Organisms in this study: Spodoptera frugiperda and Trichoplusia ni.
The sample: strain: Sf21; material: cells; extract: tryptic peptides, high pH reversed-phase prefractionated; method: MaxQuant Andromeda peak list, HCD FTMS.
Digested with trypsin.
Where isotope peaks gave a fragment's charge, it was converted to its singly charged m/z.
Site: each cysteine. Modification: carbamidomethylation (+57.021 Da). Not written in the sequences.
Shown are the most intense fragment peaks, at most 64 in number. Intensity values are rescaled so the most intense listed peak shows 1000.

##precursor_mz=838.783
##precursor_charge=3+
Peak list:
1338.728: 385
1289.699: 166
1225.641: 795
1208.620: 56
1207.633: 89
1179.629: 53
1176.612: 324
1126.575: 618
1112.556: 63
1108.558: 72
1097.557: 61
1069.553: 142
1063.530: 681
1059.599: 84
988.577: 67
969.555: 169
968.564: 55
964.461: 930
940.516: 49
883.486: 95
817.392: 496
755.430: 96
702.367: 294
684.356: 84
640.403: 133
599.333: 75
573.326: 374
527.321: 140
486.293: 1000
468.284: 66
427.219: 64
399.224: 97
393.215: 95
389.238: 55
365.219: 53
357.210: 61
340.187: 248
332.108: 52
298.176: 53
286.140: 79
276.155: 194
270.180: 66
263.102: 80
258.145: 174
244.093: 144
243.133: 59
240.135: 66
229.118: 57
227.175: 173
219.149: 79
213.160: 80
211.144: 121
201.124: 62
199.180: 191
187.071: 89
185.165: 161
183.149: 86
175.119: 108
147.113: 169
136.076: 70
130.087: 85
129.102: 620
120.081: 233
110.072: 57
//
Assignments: 147.113 y1, 276.155 y2, 389.238 y3, 486.293 y4, 573.326 y5, 702.367 y6, 817.392 y7, 964.461 y8, 1063.530 y9, 1176.612 y10, 1289.699 y11, 357.210 b3, 527.321 b5, 640.403 b6, 755.430 b7, 883.486 b8, 940.516 b9, 1069.553 b10, 1126.575 b11, 1225.641 b12, 1338.728 b13, 129.102 y1-H2O, 130.087 y1-NH3, 258.145 y2-H2O, 468.284 y4-H2O, 684.356 y6-H2O, 340.187 b3-NH3, 1108.558 b11-H2O, 1207.633 b12-H2O, 1208.620 b12-NH3, 183.149 int PL-CO, 185.165 int VL-CO, 187.071 int GE, 199.180 int IL-CO, 201.124 int LN[Deamidated]-CO, 211.144 int PL, 213.160 int VL, 227.175 int IL, 229.118 int LN[Deamidated], 243.133 int LE, 244.093 int DQ, 263.102 int FD, 270.180 int GVL, 286.140 int LN[Deamidated]G, 298.176 int SPL, 332.108 int DES, 399.224 int LN[Deamidated]GI, 427.219 int ESPL, 120.081 immonium F
Top candidate: KLN[Deamidated]GILDQGEGVLIVFDESPLEK
Reliability: strong
Modified residues: deamidation on N3 | Matched intensity: 90% | Cleavages seen: 19 of 22 | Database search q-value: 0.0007 | Residues the ladder does not order: K1-N3, G4-I5